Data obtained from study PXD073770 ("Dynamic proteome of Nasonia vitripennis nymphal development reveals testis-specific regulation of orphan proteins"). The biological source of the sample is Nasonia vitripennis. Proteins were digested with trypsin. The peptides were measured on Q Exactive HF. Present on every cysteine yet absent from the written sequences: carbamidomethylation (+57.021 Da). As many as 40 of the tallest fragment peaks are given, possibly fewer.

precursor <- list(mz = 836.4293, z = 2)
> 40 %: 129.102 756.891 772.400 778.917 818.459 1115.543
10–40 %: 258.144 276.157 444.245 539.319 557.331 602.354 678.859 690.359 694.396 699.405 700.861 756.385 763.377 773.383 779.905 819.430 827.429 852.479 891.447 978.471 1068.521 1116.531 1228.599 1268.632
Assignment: ISDKIHSTADEAKEK - almost certain, 99%
Modified residues: none
Error: -2.1 ppm
Intensity explained: 42%
Bonds covered: 9 of 14
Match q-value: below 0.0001
Observed mass: 1670.844 Da
Labelled peaks: 129.102 y1-H2O, 1115.543 y10, 827.429 parent-H2O++, 557.331 b5, 891.447 y8, 978.471 y9, 444.245 b4, 539.319 b5-H2O, 678.859 y12++, 773.383 y7-NH3, 1228.599 y11, 1268.632 b12, 694.396 b6, 763.377 b14++, 258.144 y2-H2O, 1068.521 b10, 276.157 y2